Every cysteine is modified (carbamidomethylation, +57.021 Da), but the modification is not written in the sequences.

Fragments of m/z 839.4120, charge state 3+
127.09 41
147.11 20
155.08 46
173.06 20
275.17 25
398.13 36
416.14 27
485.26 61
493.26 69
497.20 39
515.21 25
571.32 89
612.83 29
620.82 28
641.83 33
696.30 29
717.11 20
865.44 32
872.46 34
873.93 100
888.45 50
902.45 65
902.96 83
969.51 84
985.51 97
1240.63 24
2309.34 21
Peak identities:
147.11	y1+
275.17	y3+
571.32	y7+
888.45	y10+
985.51	y11+
493.26	y11++
1240.63	y14+
620.82	y14++
873.93	y20++
902.45	y21++
865.44	y20-NH3++
398.13	b5-NH3+
497.20	b6-NH3+
696.30	b9-NH3+
127.09	int. GP-CO
155.08	int. GP
902.96	y21++ isotope
Ranked matches:
  GNDGAVGAAGPPGPTGPTGPP[Oxidation]GFPGAAGAK, 0.30
  another sequence or form, 0.70

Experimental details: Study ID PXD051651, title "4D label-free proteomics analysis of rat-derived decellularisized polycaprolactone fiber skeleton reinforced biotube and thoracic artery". Origin (species): Rattus norvegicus. Experimental condition: material: decellularized polycaprolactone fiber reinforced biotube. Proteins were digested with trypsin. The peptide ions were fragmented by HCD; the mass spectrometer was Orbitrap Fusion.